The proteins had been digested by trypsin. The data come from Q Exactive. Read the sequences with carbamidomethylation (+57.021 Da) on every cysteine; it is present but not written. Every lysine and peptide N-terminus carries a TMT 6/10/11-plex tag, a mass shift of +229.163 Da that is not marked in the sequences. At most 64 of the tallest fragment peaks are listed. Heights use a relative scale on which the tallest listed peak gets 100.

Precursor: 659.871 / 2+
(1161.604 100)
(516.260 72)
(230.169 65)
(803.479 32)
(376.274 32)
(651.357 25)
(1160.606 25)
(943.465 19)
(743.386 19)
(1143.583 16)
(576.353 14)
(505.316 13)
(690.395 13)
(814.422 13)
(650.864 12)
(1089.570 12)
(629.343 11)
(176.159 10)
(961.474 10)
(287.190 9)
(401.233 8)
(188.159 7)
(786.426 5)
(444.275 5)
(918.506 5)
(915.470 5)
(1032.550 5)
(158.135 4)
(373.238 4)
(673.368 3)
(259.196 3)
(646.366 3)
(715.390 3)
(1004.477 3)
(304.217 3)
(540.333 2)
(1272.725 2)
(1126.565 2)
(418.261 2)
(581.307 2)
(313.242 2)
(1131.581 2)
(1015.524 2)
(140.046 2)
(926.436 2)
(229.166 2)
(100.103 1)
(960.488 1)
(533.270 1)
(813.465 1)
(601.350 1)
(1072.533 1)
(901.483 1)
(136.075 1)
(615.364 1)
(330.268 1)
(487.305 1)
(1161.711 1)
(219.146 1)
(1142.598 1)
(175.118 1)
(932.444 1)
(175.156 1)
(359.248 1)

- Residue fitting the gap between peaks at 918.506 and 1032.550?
  The observed gap, 114.044, agrees with the residue mass of asparagine (N), 114.043.

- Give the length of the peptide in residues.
  8 residues in total.

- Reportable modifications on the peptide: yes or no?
  No modifications to list.

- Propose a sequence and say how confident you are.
  GNDLNAEK
Estimated confidence: 0.99

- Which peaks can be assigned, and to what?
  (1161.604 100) ?
(516.260 72) b3
(230.169 65) intact tag
(803.479 32) y5
(376.274 32) y1
(651.357 25) precursor-NH3^2+
(1160.606 25) ?
(943.465 19) b7
(743.386 19) b5
(1143.583 16) ?
(576.353 14) y3
(505.316 13) y2
(690.395 13) y4
(814.422 13) b6
(650.864 12) precursor-H2O^2+
(1089.570 12) ?
(629.343 11) b4
(176.159 10) ?
(961.474 10) ?
(287.190 9) b1
(401.233 8) b2
(188.159 7) ?
(786.426 5) a6
(444.275 5) ?
(918.506 5) y6
(915.470 5) a7
(1032.550 5) y7
(158.135 4) ?
(373.238 4) a2
(673.368 3) y4-NH3
(259.196 3) a1
(646.366 3) ?
(715.390 3) a5
(1004.477 3) ?
(304.217 3) ?
(540.333 2) ?
(1272.725 2) ?
(1126.565 2) ?
(418.261 2) ?
(581.307 2) ?
(313.242 2) ?
(1131.581 2) ?
(1015.524 2) y7-NH3
(140.046 2) ?
(926.436 2) b7-NH3
(229.166 2) ?
(100.103 1) ?
(960.488 1) ?
(533.270 1) ?
(813.465 1) ?
(601.350 1) a4
(1072.533 1) ?
(901.483 1) y6-NH3
(136.075 1) ?
(615.364 1) ?
(330.268 1) ?
(487.305 1) y2-H2O
(1161.711 1) ?
(219.146 1) ?
(1142.598 1) ?
(175.118 1) ?
(932.444 1) ?
(175.156 1) ?
(359.248 1) y1-NH3